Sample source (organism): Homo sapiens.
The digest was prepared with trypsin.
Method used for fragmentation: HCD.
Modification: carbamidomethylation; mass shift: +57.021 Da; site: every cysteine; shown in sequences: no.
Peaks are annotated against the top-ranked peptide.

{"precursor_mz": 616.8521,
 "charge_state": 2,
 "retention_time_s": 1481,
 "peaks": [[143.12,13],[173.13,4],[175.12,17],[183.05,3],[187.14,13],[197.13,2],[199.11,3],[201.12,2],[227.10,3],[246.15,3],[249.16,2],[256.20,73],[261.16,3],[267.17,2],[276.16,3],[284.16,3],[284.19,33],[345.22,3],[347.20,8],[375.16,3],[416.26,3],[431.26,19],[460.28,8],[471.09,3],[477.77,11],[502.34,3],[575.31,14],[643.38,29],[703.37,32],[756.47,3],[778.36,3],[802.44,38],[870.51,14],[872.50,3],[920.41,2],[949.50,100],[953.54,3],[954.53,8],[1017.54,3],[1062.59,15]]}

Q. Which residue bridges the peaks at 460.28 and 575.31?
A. The observed gap, 115.03, agrees with the residue mass of aspartate (D), 115.03.

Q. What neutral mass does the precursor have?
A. It comes to 1231.690 Da, via (m/z − 1.00728) × 2.

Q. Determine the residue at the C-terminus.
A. Arginine [R].

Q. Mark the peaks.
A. 175.12 (y1 +R), 276.16 (y2 +T), 347.20 (y3 +A), 460.28 (y4 +L), 575.31 (y5 +D), 703.37 (y6 +Q), 802.44 (y7 +V), 949.50 (y8 +F), 1062.59 (y9 +L), 284.19 (b2 +(+42.01)-KL), 431.26 (b3 +F), 267.17 (b2-NH3), 143.12 (a1), 256.20 (a2), 261.16 (int LF)

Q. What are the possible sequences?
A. (+42.01)-KLFVQDLATR 98%

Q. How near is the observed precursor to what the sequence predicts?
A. m/z (calc) = 616.8535; error = -2.3 ppm.